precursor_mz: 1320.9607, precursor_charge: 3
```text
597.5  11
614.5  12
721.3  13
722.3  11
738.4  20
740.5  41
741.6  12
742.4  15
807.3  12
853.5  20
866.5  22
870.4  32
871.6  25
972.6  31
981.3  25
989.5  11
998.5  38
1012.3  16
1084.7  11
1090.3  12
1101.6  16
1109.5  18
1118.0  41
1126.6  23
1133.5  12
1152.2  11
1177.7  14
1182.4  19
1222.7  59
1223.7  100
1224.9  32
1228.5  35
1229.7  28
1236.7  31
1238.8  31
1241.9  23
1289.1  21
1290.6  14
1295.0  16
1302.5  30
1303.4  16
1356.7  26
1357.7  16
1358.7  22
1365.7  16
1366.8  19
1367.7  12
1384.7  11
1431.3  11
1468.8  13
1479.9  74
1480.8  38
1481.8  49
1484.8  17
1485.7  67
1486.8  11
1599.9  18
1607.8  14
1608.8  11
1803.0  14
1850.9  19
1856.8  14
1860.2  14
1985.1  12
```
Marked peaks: 614.5 -> y5, 742.4 -> y6, 870.4 -> y7, 998.5 -> y8, 1126.6 -> y9, 1479.9 -> y12, 740.5 -> y12^2, 1607.8 -> y13, 1850.9 -> y15, 1118.0 -> y18^2, 1182.4 -> y19^2, 1238.8 -> y20^2, 1431.3 -> y23^2, 972.6 -> b8, 1228.5 -> b10, 1356.7 -> b11, 1484.8 -> b12, 1177.7 -> b19^2, 1241.9 -> b20^2, 853.5 -> y7-17, 1236.7 -> y10-18, 1365.7 -> y11-17, 1109.5 -> y9-17 or y18-17^2, 1229.7 -> b10 M+1, 1357.7 -> b11 M+1, 1480.8 -> y12 M+1, 1608.8 -> y13 M+1
Potential peptides:
  FQALQQQQQQQQNQQQQN[+0.9840]QQPQQQQQQQQNPK - doubtful
  FQALQQQQQ[+0.9840]QQQNQQQQNQQPQQQQQQQQNPK - doubtful
  FQALQQQQQQQQNQQQQNQ[+0.9840]QPQQQQQQQQNPK - doubtful
  FQALQQQQQQQQNQQQ[+0.9840]QNQQPQQQQQQQQNPK - doubtful
Too few site-determining ions to place the modification firmly.
Measured neutral mass: 3959.860 Da

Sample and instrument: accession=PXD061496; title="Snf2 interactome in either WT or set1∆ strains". Species of origin: Saccharomyces cerevisiae. Sample details: material: Snf2-GFP affinity purification; extract: GFP nanobody pull-down, in-gel trypsin digest. Proteins were subjected to digestion with trypsin. Which instrument? Orbitrap Fusion. Expect fragment mass errors of up to 0.5 m/z.